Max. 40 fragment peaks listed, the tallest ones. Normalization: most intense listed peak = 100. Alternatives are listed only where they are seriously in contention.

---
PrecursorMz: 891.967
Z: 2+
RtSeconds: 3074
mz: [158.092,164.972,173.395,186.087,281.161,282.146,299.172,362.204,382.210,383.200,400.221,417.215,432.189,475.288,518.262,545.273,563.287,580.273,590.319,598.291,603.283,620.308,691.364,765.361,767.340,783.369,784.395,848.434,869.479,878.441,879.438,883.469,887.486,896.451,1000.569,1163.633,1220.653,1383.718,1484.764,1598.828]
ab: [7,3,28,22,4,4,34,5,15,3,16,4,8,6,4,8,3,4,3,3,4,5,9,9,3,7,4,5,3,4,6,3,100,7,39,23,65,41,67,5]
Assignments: 158.092: a2, 186.087: b2, 281.161: b3-H2O, 282.146: b3-NH3, 299.172: b3, 362.204: y3, 382.210: b4-H2O, 400.221: b4, 475.288: y4, 545.273: b5-H2O, 563.287: b5, 590.319: y5, 603.283: b6-NH3, 620.308: b6, 691.364: y6, 765.361: b7-H2O, 783.369: b7, 869.479: y8-H2O, 878.441: b8-H2O, 887.486: y8, 896.451: b8, 1000.569: y9, 1163.633: y10, 1220.653: y11, 1383.718: y12, 1484.764: y13
Likeliest peptide: NAITYGYLPVTDLSQK
Chance of being right: 99%
PTMs: none
Monoisotopic mass: 1781.9200 Da
Matched intensity: 86%
Cleavages seen: 11 of 15
From protein: Periplasmic oligopeptide-binding protein (oppA, A0A0D8FXN5)
Neutral mass: 1781.919 Da
Stretches of unproven order: N1-A2, P9-V10, S14-K16

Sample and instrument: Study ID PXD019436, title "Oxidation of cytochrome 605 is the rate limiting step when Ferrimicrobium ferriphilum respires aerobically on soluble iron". The sample was taken from Ferrimicrobium acidiphilum DSM 19497. Digestion: trypsin. Which instrument and fragmentation? Orbitrap Fusion and HCD.